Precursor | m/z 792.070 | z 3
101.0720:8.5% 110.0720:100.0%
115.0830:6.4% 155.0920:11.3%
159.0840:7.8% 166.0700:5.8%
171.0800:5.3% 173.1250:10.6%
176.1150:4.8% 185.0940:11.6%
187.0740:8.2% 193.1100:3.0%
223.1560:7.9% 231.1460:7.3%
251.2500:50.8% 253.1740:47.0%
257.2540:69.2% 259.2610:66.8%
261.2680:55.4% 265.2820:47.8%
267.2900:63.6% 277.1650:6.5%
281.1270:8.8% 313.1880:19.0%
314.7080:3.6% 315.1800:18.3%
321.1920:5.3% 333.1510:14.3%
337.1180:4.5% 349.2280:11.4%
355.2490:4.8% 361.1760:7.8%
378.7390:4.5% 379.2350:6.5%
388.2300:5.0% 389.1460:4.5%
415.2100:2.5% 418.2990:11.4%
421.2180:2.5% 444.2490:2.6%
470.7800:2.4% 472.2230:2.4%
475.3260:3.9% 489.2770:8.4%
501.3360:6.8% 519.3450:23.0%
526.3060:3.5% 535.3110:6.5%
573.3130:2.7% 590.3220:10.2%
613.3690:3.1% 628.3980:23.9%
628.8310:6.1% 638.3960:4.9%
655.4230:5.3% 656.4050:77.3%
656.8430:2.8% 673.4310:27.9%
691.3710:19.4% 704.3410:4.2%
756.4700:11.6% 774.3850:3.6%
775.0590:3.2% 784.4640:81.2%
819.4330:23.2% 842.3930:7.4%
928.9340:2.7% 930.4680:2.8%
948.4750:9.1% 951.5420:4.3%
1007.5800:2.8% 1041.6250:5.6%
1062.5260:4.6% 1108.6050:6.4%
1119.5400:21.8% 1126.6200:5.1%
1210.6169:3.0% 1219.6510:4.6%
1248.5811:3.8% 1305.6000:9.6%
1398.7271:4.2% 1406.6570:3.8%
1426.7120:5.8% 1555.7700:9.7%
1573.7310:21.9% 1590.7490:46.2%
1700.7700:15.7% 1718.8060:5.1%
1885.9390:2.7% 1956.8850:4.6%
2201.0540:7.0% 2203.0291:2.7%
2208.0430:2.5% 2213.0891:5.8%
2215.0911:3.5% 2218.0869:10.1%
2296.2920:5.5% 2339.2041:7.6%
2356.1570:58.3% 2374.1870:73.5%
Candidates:
1. (tmtpro)-ITHQPSTGEGNEQTTTVGGR [0.99]
PTMs: a TMTpro tag on the N-terminus
Elemental formula: C91[13C]7H161N29[15N]2O37
Intensity explained: 44%
Backbone bonds with an ion: 15 of 19
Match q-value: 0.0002
Residues whose order the peaks leave open: P5-S6, V17-R20
Peak identities: 388.23 y4, 489.28 y5 +T, 590.32 y6 +T, 691.37 y7 +T, 819.43 y8 +Q, 948.48 y9 +E, 1062.53 y10 +N, 1119.54 y11 +G, 1248.58 y12 +E, 1305.60 y13 +G, 1406.66 y14 +T, 1590.75 y16 +PS, 1718.81 y17 +Q, 1956.89 y19 +TH, 418.30 b1 +(tmtpro)-I, 519.35 b2 +T, 656.41 b3 +H, 784.46 b4 +Q, 535.31 b7^2+ +PST, 1126.62 b8 +G, 656.84 b10^2+ +EG, 1426.71 b11 +N, 1555.77 b12 +E, 1885.94 b15 +QTT, 930.47 y9-H2O, 1573.73 y16-NH3, 1700.77 y17-H2O, 501.34 b2-H2O, 638.40 b3-H2O, 526.31 b7-H2O^2+, 1108.61 b8-H2O, 756.47 a4, 1398.73 a11, 2374.19 precursor, 101.07 immonium Q, 110.07 immonium H

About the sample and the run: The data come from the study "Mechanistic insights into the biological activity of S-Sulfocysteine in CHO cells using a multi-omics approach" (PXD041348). Species: Cricetulus griseus. Recorded for this sample: run type: fraction series; strain: CHO-K1 GS; material: cells; extract: tryptic peptides, high pH reversed-phase fraction; fraction: fraction 2. Protein cleavage by trypsin. The data come from timsTOF Pro.